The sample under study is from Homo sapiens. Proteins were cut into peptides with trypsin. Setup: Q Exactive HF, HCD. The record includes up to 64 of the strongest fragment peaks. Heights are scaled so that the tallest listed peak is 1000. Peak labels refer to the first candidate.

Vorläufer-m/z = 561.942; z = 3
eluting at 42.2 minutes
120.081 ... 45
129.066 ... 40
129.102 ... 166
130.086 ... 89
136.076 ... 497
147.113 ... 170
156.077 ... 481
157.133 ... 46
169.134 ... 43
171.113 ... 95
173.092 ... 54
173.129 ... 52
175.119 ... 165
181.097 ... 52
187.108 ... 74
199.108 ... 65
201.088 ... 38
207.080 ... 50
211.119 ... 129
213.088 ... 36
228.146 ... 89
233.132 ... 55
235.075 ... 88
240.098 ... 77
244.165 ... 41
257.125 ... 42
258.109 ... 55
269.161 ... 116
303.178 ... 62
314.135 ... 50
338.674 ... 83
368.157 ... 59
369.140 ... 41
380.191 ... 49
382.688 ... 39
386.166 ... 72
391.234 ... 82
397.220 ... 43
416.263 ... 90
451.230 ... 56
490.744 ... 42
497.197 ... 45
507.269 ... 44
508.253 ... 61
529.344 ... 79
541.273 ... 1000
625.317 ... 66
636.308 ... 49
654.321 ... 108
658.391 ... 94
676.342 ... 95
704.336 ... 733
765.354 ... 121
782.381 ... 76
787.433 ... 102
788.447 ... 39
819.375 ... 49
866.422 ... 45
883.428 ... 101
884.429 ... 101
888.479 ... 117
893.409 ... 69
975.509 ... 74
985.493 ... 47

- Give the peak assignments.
  y1 = 156.077 | y2 = 269.161 | y3 = 397.220 | y5 = 654.321 | y6 = 782.381 | y7 = 883.428 | y8++ = 490.744 | b2 = 228.146 | b5 = 541.273 | b6 = 704.336 | y3-NH3 = 380.191 | y4-H2O = 507.269 | y4-NH3 = 508.253 | y5-H2O = 636.308 | y6-NH3 = 765.354 | y6-H2O++ = 382.688 | b2-NH3 = 211.119 | b8-H2O = 884.429 | a6 = 676.342 | PT-CO internal = 171.113 | PT-H2O internal = 181.097 | PT internal = 199.108 | QE-H2O internal = 240.098 | QQ internal = 257.125 | QE internal = 258.109 | PTD internal = 314.135 | QEQ-H2O internal = 368.157 | QEQ internal = 386.166 | imm Y = 136.076

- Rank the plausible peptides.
  ARPTDYPTQEQQLH - very strong

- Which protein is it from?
  Choline/ethanolamine kinase (CHKB, Q9Y259), residues 298 to 311.

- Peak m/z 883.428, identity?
  Identity of m/z 883.428: y7 - the last 7 residues (TQEQQLH), charge 1+.

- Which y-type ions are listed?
  y1, y2, y3, y5, y6, y7 and y8.